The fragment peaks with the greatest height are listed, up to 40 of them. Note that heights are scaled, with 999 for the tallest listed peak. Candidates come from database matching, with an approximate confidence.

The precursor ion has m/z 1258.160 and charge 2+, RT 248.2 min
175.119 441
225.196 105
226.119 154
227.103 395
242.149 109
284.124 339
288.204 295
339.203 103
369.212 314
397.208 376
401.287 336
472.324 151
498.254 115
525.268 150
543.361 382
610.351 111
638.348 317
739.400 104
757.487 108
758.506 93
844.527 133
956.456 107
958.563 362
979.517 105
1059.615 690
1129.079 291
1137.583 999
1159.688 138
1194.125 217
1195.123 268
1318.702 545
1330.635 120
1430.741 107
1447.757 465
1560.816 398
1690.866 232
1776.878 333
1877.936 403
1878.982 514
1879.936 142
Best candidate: GALPEGITSELEC[Carbamidomethyl]VTNSTLAAIIR (99%)
Modifications: carbamidomethylation on C13
Monoisotopic mass: 2514.3000 Da
Protein: Actin-binding protein WASF3 (WASF3, Q9UPY6)
Measured neutral mass: 2514.305 Da
Ion assignments: {"175.119": "y1", "227.103": "internal-PE", "242.149": "b3", "284.124": "internal-PEG", "288.204": "y2", "339.203": "b4", "397.208": "internal-LPEG", "401.287": "y3", "472.324": "y4", "498.254": "internal-PEGIT", "525.268": "b6", "543.361": "y5", "610.351": "a7", "638.348": "b7", "739.400": "b8", "757.487": "y7", "844.527": "y8", "958.563": "y9", "1059.615": "y10", "1129.079": "y21-NH3++", "1137.583": "y21++", "1194.125": "y22++", "1318.702": "y12", "1430.741": "y13-NH3", "1447.757": "y13", "1560.816": "y14", "1877.936": "y17"}

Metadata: Material from Homo sapiens was analysed. Sample conditions: material: cell line; strain: DOV13. Proteolysis was carried out with trypsin. Fragmentation used: HCD.